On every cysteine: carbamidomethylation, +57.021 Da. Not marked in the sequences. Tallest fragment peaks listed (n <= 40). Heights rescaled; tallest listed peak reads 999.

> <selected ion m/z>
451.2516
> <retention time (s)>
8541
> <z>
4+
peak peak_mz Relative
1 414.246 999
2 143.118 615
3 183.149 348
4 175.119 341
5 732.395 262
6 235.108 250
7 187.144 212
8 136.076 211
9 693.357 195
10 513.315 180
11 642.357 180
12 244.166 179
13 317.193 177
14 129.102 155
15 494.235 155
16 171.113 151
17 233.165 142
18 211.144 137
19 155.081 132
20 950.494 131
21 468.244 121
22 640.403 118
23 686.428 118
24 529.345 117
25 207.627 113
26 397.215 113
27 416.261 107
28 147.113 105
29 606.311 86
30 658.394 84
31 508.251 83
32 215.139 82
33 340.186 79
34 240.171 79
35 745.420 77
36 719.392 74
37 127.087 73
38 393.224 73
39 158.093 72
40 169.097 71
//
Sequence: PLAEGPQVTGPIEVPAAR
Reliability: 0.99
Close rivals: none in contention
Precursor error: +2.2 ppm; Share of listed intensity explained: 49%; Bonds covered: 9 of 17; Protein: Cysteine-rich protein 2 (CRIP2, P52943); Residues: 80-97; Neutral mass: 1800.977 Da; Stretches of unproven order: P1-L2, A3-G5, P6-Q7, V8-G10, P11-I12
Annotated peaks:
- 175.12: y1
- 317.19: y3
- 414.25: y4
- 207.63: y4²⁺
- 513.32: y5
- 642.36: y6
- 211.14: b2
- 468.24: b5
- 693.36: b7
- 950.49: b10
- 158.09: y1-NH3
- 397.22: y4-NH3
- 183.15: a2
- 127.09: GP-CO internal
- 155.08: GP internal
- 169.10: PA internal
- 340.19: PIE internal

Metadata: The sample was sourced from Homo sapiens. Sample details: material: cell line; strain: COV318. Peptides were produced with trypsin as the protease. Acquired with HCD fragmentation.